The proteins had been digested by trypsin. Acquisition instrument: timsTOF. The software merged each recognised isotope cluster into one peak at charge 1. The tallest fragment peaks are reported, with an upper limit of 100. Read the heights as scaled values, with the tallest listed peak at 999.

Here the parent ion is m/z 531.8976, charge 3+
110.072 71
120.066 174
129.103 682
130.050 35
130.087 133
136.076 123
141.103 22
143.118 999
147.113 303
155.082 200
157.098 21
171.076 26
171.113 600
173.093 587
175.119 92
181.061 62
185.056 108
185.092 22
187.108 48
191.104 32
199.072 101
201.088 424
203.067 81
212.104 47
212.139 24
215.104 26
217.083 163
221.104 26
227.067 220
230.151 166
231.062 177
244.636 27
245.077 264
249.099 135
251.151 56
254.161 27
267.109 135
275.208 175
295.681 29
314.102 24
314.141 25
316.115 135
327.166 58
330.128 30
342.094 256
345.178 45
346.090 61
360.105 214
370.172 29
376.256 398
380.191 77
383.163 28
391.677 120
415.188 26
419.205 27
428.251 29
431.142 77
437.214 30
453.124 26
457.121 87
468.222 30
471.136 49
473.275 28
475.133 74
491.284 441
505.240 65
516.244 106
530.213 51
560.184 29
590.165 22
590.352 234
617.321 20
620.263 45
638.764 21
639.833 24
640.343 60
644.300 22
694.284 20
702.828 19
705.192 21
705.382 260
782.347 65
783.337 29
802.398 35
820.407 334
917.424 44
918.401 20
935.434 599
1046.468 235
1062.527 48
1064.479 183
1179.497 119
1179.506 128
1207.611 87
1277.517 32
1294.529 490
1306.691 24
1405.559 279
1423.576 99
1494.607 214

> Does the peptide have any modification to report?
Negative.

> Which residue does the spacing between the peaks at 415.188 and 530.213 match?
The distance between the peaks is 115.025, which fits the residue mass of aspartate (D), 115.027.

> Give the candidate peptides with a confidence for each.
VAEDDEDDDVDTKK
Assignment confidence: 99%
Other contenders: -

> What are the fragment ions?
129.103 = y1-H2O+, 130.087 = y1-NH3+, 143.118 = a2+, 147.113 = y1+, 171.113 = b2+, 173.093 = internal AE-CO, 187.108 = internal DV-CO, 199.072 = internal DT-H2O, 201.088 = internal AE, 203.067 = internal DD-CO, 212.139 = internal TK-H2O, 215.104 = internal DV, 217.083 = internal DT, 227.067 = internal ED-H2O, 230.151 = internal TK, 231.062 = internal DD, 245.077 = internal ED, 275.208 = y2+, 295.681 = y5++, 316.115 = internal AED, 327.166 = internal DTK-H2O, 330.128 = internal DDV, 342.094 = internal EDD-H2O, 345.178 = internal DTK, 346.090 = internal DDD, 360.105 = internal EDD, 376.256 = y3+, 415.188 = b4+, 431.142 = internal AEDD, 468.222 = y8++, 473.275 = y4-H2O+, 475.133 = internal DDED, 491.284 = y4+, 530.213 = b5+, 590.352 = y5+, 638.764 = y11-H2O++, 705.382 = y6+, 802.398 = y7-H2O+, 820.407 = y7+, 917.424 = y8-H2O+, 918.401 = y8-NH3+, 935.434 = y8+, 1046.468 = y9-H2O+, 1064.479 = y9+, 1179.497 = y10+, 1277.517 = y11-NH3+, 1294.529 = y11+, 1405.559 = y12-H2O+, 1423.576 = y12+, 1494.607 = y13+

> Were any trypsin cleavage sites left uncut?
No cut occurred after K13, so the count is 1.

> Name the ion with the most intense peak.
For m/z 143.118, the assignment is a2+: the first 2 residues (VA), charge 1+, minus CO.

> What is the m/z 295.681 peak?
The ion y5++ gives the peak at m/z 295.681; it corresponds to the last 5 residues (VDTKK), charge 2+.

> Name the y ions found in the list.
y1, y2, y3, y4, y5, y6, y7, y8, y9, y10, y11, y12 and y13.